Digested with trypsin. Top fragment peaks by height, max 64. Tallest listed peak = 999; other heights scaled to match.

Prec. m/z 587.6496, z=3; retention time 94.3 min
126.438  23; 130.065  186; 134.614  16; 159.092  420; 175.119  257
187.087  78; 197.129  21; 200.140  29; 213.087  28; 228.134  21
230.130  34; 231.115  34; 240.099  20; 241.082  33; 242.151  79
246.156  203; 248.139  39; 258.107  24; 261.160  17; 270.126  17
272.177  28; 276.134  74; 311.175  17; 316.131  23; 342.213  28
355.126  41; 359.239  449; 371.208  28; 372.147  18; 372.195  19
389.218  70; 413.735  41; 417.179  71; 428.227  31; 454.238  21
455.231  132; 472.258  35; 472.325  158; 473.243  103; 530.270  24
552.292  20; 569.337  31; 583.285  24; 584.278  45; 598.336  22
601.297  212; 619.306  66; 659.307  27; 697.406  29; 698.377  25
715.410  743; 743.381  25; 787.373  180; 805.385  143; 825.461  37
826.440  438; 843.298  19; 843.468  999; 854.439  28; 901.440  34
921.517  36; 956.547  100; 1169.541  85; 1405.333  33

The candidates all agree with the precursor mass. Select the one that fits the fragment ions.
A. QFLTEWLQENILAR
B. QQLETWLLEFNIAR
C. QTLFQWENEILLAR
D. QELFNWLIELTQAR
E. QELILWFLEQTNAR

A (QFLTEWLQENILAR).

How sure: 99%
Ions assigned: 175.119: y1, 246.156: y2, 359.239: y3, 472.325: y4, 715.410: y6, 843.468: y7, 956.547: y8, 276.134: b2, 389.218: b3, 619.306: b5, 805.385: b6, 342.213: y3-17, 569.337: y5-17, 697.406: y6-18, 698.377: y6-17, 825.461: y7-18, 826.440: y7-17, 371.208: b3-18, 372.195: b3-17, 472.258: b4-18, 473.243: b4-17, 601.297: b5-18, 787.373: b6-18, 901.440: b7-17, 248.139: a2, 200.140: internal-NI-28, 228.134: internal-NI, 240.099: internal-QE-18, 242.151: internal-LQ, 258.107: internal-QE, 261.160: internal-FL, 316.131: internal-EW, 417.179: internal-TEW, 428.227: internal-WLQ, 159.092: imm W